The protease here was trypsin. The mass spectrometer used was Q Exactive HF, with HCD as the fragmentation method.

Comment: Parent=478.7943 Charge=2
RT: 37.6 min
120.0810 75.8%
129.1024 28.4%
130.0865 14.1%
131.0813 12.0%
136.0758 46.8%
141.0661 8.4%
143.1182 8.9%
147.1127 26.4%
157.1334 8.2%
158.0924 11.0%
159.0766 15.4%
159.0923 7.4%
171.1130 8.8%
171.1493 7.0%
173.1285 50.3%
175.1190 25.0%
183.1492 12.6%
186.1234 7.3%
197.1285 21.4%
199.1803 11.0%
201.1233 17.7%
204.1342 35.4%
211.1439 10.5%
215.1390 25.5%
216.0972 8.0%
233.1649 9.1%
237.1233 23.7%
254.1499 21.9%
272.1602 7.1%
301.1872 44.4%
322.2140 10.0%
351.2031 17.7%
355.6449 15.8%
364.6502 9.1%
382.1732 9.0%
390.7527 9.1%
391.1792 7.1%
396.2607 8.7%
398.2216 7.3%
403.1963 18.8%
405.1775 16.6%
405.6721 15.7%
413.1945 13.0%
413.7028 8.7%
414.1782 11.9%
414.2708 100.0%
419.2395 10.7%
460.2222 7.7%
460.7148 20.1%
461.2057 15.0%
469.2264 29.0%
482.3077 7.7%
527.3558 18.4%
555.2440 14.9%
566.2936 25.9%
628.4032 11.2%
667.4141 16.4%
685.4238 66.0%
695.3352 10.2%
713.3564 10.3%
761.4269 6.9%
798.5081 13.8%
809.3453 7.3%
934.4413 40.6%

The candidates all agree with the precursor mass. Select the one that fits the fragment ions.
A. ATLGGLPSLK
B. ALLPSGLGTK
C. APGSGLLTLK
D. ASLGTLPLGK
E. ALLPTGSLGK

Selected: D, ASLGTLPLGK.

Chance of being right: 0.99
Identified fragments:
129.10	y1-H2O
130.09	y1-NH3
131.08	a2
141.07	b2-H2O
147.11	y1
159.08	b2
186.12	y2-H2O
204.13	y2
254.15	b3-H2O
272.16	b3
390.75	y8-H2O^2
396.26	y4-H2O
414.27	y4
527.36	y5
628.40	y6
667.41	y7-H2O
685.42	y7
798.51	y8